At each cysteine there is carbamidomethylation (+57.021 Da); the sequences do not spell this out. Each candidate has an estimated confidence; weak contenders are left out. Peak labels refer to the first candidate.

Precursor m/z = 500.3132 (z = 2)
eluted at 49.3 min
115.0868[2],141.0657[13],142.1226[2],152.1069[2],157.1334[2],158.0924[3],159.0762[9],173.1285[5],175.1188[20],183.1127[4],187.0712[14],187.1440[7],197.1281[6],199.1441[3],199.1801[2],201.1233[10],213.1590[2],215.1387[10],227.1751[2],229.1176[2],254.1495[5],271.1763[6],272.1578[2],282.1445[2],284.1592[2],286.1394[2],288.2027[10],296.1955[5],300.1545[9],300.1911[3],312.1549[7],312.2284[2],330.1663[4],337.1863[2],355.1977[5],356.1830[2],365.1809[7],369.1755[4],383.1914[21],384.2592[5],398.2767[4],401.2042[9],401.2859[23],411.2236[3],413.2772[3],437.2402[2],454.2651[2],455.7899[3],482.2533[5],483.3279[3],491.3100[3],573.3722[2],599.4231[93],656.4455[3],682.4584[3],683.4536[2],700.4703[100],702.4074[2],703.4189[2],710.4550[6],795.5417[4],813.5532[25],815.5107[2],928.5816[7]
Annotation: 175.1188 is y1; 288.2027 is y2; 401.2859 is y3; 599.4231 is y5; 700.4703 is y6; 813.5532 is y7; 928.5816 is y8; 187.0712 is b2; 300.1545 is b3; 401.2042 is b4; 158.0924 is y1-NH3; 271.1763 is y2-NH3; 384.2592 is y3-NH3; 483.3279 is y4-NH3; 682.4584 is y6-H2O; 795.5417 is y7-H2O; 398.2767 is y7-H2O^2+; 455.7899 is y8-H2O^2+; 282.1445 is b3-H2O; 383.1914 is b4-H2O; 159.0762 is a2; 272.1578 is a3; 491.3100 is precursor-H2O^2+; 173.1285 is int(TV-CO); 183.1127 is int(TV-H2O); 187.1440 is int(LT-CO); 197.1281 is int(LT-H2O); 199.1441 is int(VV); 199.1801 is int(LL-CO); 201.1233 is int(TV); 213.1590 is int(VL); 215.1387 is int(LT); 227.1751 is int(LL); 229.1176 is int(N[Deamidated]L); 300.1911 is int(TVV); 312.1549 is int(N[Deamidated]LT-H2O); 312.2284 is int(VVL); 330.1663 is int(N[Deamidated]LT); 413.2772 is int(LTVV)
What it could be:
1) AN[Deamidated]LTVVLLR, probability 99%
Molecular formula: C45H82N12O13
Calculated mass: 998.6124 Da
Error: -0.6 ppm
Matched intensity: 84%
Bonds covered: 7 of 8
From protein: Intercellular adhesion molecule 1 (ICAM1, P05362)
Protein positions: 144-152
Organism: Homo sapiens
Observed mass: 998.612 Da

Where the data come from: Biological source: Homo sapiens. Digestion: trypsin. Acquired with HCD fragmentation.